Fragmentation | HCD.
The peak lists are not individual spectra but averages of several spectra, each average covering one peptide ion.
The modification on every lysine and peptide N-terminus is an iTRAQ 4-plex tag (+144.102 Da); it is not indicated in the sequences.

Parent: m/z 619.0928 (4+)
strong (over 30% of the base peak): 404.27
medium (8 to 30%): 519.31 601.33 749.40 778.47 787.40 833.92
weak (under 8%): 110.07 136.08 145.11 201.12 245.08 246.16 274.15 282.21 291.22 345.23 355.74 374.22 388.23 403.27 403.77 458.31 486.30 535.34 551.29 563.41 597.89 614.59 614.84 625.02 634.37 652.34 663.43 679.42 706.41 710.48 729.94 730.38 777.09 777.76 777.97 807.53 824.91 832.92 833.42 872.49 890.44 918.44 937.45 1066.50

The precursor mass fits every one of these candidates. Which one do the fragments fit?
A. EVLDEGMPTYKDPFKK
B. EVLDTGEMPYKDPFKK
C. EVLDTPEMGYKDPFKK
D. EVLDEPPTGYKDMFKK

Choose A, EVLDEGMPTYKDPFKK. b and y ion matches: 21 for A, 14 for B, 14 for C and 11 for D.

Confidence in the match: 99%
Labelled peaks:
291.22,y1
563.41,y2
282.21,y2++
710.48,y3
355.74,y3++
807.53,y4
404.27,y4++
597.89,y6++
679.42,y7++
729.94,y8++
778.47,y9++
519.31,y9+++
872.49,y11++
625.02,y12+++
274.15,b1
486.30,b3
601.33,b4
730.38,b5
787.40,b6
918.44,b7
833.92,b12++
824.91,b12-H2O++
246.16,a1
345.23,a2
458.31,a3
890.44,a7
614.59,precursor-H2O++++
614.84,precursor-NH3++++
245.08,DE internal
388.23,KD internal
551.29,YKD internal
634.37,PTYK internal
652.34,TYKD internal
749.40,PTYKD internal
136.08,Y immonium
145.11,tag ion